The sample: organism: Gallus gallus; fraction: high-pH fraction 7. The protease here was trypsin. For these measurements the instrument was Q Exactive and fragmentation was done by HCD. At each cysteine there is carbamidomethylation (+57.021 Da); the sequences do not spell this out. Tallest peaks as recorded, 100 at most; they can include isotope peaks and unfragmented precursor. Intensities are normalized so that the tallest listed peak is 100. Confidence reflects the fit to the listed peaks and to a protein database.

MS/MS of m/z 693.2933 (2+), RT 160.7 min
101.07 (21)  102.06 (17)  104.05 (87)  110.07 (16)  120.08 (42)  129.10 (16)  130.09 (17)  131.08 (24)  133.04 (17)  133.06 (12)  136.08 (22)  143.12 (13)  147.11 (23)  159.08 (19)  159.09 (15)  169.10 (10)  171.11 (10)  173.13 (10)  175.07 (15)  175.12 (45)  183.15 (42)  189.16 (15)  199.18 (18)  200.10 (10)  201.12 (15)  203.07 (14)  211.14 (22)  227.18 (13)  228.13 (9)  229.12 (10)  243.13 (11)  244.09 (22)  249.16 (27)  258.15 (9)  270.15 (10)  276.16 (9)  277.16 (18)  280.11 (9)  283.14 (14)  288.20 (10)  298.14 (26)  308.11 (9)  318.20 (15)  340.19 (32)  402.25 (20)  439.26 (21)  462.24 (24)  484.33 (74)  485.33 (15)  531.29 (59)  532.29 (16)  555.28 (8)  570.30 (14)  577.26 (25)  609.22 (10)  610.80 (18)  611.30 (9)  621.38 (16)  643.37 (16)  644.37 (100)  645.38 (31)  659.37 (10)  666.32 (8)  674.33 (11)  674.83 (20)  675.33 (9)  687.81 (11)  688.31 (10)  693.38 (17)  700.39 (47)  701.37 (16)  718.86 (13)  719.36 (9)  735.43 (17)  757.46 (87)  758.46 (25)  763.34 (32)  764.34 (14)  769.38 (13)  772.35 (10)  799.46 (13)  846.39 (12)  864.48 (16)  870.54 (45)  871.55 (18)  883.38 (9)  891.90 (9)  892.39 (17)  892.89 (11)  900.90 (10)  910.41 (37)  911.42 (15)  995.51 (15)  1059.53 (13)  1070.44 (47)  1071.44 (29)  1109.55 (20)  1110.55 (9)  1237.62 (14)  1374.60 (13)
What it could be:
* DSICFWDWEK - 99%
Mods: only the fixed ones; Error: -2.7 ppm; Bond coverage: 8 of 9; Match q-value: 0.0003; Order not fixed by the main ion series: D1-S2
Identified fragments: 1070.44: y7 | 120.08: imm F | 910.41: y6 | 763.34: y5 | 1071.44: y7 isotope | 298.14: b3-H2O | 577.26: y4 | 462.24: y3 | 147.11: y1 | 102.06: imm E | 133.04: imm C(cam) | 130.09: y1-NH3 | 129.10: y1-H2O | 911.42: y6 isotope | 175.07: a2 | 159.09: imm W | 203.07: b2 | 258.15: y2-H2O | 276.16: y2
Likely interfering peptide: SAMPIEVMMNETAQQNMENHPVIR (4+, m/z 693.33): 159.08: b2 | 175.12: y1 | 288.20: y2 | 484.33: y4 | 621.38: y5 | 735.43: y6 | 864.48: y7 | 995.51: y8